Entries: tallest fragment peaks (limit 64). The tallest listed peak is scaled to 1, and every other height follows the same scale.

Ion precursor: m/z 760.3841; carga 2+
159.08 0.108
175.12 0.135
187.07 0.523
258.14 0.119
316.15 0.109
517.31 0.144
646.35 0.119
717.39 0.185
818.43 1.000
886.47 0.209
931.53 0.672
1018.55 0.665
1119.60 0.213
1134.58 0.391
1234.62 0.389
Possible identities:
* GEVDTSITAELGTAR: near certain, 99%
Monoisotopic mass: 1518.7526 Da | Error: +0.7 ppm | Intensity explained: 88% | Protein match: Alpha-ketoacid dehydrogenase subunit beta (F6W70_14765, A0A4Y4B7J1) | Order taken from the database: G1-E2, L11-A14
Labelled peaks:
175.12,y1
517.31,y5
646.35,y6
717.39,y7
818.43,y8
931.53,y9
1018.55,y10
1119.60,y11
1234.62,y12
187.07,b2
159.08,a2
258.14,a3
316.15,internal VDT

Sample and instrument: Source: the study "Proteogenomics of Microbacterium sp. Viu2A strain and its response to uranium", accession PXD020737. The origin of the sample is Microbacterium sp. Enzyme used for proteolysis: trypsin. Data were collected on Q Exactive HF.